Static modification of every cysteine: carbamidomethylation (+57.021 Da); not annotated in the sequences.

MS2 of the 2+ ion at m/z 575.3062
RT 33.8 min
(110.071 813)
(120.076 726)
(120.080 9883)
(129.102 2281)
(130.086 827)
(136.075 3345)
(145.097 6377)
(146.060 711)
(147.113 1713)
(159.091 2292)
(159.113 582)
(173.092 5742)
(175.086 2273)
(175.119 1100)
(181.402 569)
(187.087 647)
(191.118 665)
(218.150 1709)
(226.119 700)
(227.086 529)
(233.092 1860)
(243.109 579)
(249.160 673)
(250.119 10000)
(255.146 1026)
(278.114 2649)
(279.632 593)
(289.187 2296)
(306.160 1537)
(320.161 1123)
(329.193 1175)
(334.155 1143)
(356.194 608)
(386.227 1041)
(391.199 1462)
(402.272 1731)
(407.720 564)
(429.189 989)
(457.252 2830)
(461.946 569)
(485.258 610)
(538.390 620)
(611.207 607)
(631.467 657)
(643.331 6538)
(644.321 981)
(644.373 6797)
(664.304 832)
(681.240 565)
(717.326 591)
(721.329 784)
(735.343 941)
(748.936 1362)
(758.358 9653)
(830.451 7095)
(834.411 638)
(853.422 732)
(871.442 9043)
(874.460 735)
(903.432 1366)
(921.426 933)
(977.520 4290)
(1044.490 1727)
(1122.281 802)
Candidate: TAFWNQIAAK
How sure: confident, 99%
Mods: none
Calculated monoisotopic mass: 1148.5978 Da
Precursor error: +0.0 ppm
Share of listed intensity explained: 41%
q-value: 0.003
From protein: cellulase (Fjoh_1022, A5FL64)
Residues: 208-217
Explained peaks: {"y1": 147.11, "y2": 218.15, "y3": 289.19, "y4": 402.27, "y6": 644.37, "y7": 830.45, "y8": 977.52, "b2": 173.09, "b3": 320.16, "y1-H2O": 129.10, "y1-NH3": 130.09, "a2": 145.10, "int NQI": 356.19, "int WNQ": 429.19, "Imm-F": 120.08, "Imm-W": 159.09}

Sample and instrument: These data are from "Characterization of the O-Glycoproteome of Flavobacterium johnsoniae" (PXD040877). The sample comes from Flavobacterium johnsoniae UW101. Sample details: strain: UW101; extract: SDS-PAGE gel bands, trypsin digest. enzyme=trypsin. The mass spectrometer used for acquisition was Orbitrap Fusion Lumos.